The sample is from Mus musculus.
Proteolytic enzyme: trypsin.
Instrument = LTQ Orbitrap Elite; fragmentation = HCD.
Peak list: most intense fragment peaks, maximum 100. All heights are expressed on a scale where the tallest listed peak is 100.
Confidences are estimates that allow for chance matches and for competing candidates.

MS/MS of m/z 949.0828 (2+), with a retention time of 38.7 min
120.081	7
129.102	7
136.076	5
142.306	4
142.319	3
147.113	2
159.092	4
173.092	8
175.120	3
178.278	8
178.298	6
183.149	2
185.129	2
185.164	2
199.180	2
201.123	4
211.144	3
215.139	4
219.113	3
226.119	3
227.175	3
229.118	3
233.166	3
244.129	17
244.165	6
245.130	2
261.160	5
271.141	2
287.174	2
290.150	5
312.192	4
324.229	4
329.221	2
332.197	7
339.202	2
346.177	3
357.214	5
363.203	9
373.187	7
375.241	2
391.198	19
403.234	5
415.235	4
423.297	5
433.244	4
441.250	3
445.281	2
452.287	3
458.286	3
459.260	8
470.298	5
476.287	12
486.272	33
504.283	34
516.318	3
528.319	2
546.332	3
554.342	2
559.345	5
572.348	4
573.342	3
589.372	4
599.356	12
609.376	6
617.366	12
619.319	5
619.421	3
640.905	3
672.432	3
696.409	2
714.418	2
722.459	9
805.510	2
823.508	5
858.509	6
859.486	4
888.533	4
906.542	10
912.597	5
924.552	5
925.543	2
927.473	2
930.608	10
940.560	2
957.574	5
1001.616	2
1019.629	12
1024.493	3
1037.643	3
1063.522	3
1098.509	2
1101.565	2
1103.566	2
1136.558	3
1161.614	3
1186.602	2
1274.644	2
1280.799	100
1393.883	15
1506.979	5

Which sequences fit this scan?
TAAFLIPLLVWITTLPK (prob. 0.99)

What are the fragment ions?
120.081 -> F immonium; 129.102 -> y1-H2O; 147.113 -> y1; 159.092 -> W immonium; 173.092 -> b2; 183.149 -> internal-IP-CO; 199.180 -> internal-LI-CO; 211.144 -> internal-IP; 215.139 -> internal-IT; 219.113 -> internal-AF; 226.119 -> b3-H2O; 227.175 -> internal-LI; 233.166 -> internal-FL-CO; 244.129 -> b3; 244.165 -> y2; 261.160 -> internal-FL; 290.150 -> internal-AAF; 312.192 -> internal-TLP; 324.229 -> internal-LIP; 332.197 -> internal-AFL; 363.203 -> a4; 373.187 -> b4-H2O; 391.198 -> b4; 403.234 -> internal-AAFL; 423.297 -> internal-PLLV; 445.281 -> internal-AFLI; 476.287 -> a5; 486.272 -> b5-H2O; 504.283 -> b5; 559.345 -> y5; 589.372 -> a6; 599.356 -> b6-H2O; 609.376 -> internal-PLLVW; 617.366 -> b6; 640.905 -> y11²⁺; 672.432 -> y6; 696.409 -> b7-H2O; 714.418 -> b7; 722.459 -> internal-PLLVWI; 858.509 -> y7; 957.574 -> y8; 1280.799 -> y11; 1393.883 -> y12; 1506.979 -> y13

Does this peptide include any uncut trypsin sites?
It has none.

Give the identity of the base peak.
m/z 1280.799 is identified as y11, representing the last 11 residues (PLLVWITTLPK), charge 1+.